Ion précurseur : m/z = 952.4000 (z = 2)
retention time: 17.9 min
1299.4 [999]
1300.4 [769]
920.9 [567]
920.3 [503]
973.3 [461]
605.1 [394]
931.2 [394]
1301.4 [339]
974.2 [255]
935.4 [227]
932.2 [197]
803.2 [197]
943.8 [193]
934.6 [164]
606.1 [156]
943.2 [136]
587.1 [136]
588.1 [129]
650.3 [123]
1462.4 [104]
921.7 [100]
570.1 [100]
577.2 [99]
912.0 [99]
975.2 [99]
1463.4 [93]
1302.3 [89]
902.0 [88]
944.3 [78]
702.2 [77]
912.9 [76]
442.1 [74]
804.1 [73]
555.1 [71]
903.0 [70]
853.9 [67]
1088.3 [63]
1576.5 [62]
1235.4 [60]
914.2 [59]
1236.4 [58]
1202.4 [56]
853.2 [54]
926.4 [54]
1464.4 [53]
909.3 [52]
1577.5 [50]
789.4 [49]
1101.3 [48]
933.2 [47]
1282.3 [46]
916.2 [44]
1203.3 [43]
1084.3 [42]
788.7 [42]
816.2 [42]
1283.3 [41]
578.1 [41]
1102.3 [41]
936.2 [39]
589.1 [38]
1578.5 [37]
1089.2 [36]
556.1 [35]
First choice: TPENYPNDGLTM[Oxidation]NYCR, probability 99%
Molecular formula: C79H118N22O29S2 | Calculated monoisotopic mass: 1902.7876 Da | Error: -1.2 ppm | Measured neutral mass: 1902.785 Da | Residues whose order the peaks leave open: P6-N7, T11-M12, N13-R16
Matched peaks:
b4+ 442.1
y4+ 555.1
y4+ iso1 556.1
a5+ 577.2
b5-H2O+ 587.1
b5+ 605.1
b5+ iso1 606.1
y11++ 650.3
y13++ 788.7
y6+ 803.2
y6+ iso1 804.1
b7+ 816.2
y14++ 853.2
y15++ 902.0
b8-NH3+ 914.2
y7+ 916.2
b8+ 931.2
b8+ iso1 932.2
parent-H2O++ 943.2
y8+ 973.3
y8+ iso1 974.2
b10-NH3+ 1084.3
y9+ 1088.3
y9+ iso1 1089.2
b10+ 1101.3
b10+ iso1 1102.3
y11-NH3+ 1282.3
y11-NH3+ iso1 1283.3
y11+ 1299.4
y11+ iso1 1300.4
y12+ 1462.4
y12+ iso1 1463.4
y13+ 1576.5
y13+ iso1 1577.5

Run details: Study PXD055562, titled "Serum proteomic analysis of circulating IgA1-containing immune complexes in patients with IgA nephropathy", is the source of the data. The analysed material came from Homo sapiens. The peptides come from proteins digested with trypsin. MS/MS acquired on LTQ Orbitrap Velos. Fragment tolerance: 0.5 m/z.